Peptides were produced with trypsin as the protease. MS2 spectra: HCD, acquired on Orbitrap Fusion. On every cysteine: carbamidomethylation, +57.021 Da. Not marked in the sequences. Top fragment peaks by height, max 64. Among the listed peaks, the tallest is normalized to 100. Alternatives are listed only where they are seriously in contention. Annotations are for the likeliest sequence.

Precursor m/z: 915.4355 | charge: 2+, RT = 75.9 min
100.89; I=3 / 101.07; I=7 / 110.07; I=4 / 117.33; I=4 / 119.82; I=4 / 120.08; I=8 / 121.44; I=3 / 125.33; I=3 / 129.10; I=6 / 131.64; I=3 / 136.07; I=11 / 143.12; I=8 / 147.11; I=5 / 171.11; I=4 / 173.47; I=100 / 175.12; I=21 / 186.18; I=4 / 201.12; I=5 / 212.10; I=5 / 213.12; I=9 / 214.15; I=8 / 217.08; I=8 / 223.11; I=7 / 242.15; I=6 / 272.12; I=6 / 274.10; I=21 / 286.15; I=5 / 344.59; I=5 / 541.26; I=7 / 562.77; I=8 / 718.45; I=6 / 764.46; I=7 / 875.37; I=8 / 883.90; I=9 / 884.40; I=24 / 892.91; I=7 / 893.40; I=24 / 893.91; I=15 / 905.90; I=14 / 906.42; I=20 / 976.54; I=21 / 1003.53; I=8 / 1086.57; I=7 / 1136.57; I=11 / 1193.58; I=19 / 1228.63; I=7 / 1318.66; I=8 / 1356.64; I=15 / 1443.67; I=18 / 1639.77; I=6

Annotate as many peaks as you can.
- b3+, 274.10
- y1+, 175.12
- y8+, 976.54
- y10+, 1193.58
- y12+, 1443.67
- y11+, 1356.64
- y9+, 1136.57
- imm Y, 136.07
- b2+, 217.08
- y6+, 764.46

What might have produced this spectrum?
{"SEGISYGCPDYLLVTR": "high, 90%"}

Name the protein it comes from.
Microtubule-associated protein RP/EB family member 1 (ROHU_030175, A0A498LS37), residues 4248 to 4263; the same sequence is also encoded elsewhere (other genes: 1).

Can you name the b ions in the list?
b2 and b3.